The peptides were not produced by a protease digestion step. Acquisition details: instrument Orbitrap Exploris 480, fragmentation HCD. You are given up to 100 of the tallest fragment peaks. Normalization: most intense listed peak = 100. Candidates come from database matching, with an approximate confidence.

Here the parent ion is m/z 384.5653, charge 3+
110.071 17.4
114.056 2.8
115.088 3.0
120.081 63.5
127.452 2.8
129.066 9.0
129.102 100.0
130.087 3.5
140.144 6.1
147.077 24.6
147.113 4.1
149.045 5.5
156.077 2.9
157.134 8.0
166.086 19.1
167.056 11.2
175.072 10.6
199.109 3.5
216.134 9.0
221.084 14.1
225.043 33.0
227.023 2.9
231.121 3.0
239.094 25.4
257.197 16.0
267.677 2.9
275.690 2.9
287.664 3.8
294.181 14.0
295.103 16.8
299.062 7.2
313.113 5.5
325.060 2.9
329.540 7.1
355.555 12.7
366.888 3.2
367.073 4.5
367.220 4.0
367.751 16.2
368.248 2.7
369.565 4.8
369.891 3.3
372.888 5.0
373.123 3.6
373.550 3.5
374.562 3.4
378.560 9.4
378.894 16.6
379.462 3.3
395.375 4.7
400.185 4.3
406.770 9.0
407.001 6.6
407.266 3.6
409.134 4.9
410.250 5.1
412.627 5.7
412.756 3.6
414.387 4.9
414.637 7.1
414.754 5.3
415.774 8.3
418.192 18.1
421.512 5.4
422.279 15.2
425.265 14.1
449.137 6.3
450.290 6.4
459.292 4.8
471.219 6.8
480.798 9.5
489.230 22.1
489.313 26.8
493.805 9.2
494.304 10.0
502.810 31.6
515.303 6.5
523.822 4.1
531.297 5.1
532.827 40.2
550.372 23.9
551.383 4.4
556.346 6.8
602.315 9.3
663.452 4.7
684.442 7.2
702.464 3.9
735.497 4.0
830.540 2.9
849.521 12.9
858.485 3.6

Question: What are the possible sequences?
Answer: SSKDAIKKKF [99%]

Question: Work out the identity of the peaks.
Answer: immonium F 120.08, y9(2+) 532.83, y8(2+) 489.31, a2 147.08, y4 550.37, b5 489.23, y1 166.09, b4 418.19, precursor-17(3+) 378.89, y6(2+) 367.75, int KK 257.20, y3 422.28, y7(2+) 425.27, y2 294.18, y7 849.52, y9(3+) 355.56, b2 175.07, b9(2+) iso1 494.30, y8-17(2+) 480.80, precursor-18(3+) 378.56, b6 602.32, b9(2+) 493.81, int SK 216.13, b5-18 471.22, y5 663.45, b4-18 400.19, y9-18(2+) 523.82, y4(2+) 275.69